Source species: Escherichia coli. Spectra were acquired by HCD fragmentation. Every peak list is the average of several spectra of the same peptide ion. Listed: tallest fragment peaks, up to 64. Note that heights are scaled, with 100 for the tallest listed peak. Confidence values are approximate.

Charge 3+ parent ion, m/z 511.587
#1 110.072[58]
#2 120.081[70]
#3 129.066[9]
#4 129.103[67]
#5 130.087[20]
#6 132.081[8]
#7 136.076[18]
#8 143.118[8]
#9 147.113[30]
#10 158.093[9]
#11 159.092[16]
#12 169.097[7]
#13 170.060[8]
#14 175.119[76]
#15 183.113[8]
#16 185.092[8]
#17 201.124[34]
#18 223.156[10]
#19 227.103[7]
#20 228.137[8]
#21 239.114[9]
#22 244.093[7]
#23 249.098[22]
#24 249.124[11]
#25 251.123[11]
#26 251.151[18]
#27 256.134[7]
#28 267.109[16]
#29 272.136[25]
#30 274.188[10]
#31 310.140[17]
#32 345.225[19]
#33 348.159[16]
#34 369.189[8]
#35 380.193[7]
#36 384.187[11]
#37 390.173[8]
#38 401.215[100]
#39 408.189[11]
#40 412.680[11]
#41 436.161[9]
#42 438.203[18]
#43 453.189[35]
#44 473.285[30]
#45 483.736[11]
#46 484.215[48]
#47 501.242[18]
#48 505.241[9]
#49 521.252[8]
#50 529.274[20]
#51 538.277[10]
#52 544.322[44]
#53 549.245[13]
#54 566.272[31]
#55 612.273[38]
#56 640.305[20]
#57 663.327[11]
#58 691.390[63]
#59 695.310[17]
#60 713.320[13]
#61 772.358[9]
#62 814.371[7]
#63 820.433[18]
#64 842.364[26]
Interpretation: RDPN[+0.9840]QTEFAQAVR
ID confidence: 99%
Intensity explained: 41%
Bond coverage: 11 of 12
Protein's organism: Escherichia coli
Order not shown by the fragments: R1-D2
Annotated peaks: 175.12 -> y1 | 120.08 -> F immonium | 691.39 -> y6 | 484.22 -> b4 | 544.32 -> y5 | 612.27 -> b5 | 473.29 -> y4 | 842.36 -> b7 | 272.14 -> b2 | 345.23 -> y3 | 820.43 -> y7 | 695.31 -> b6-H2O | 348.16 -> b6-H2O 2+ | 713.32 -> b6 | 412.68 -> b7-H2O 2+ | 274.19 -> y2 | 158.09 -> y1-NH3 | 369.19 -> b3 | 244.09 -> internal N[+0.9840]Q | 814.37 -> a7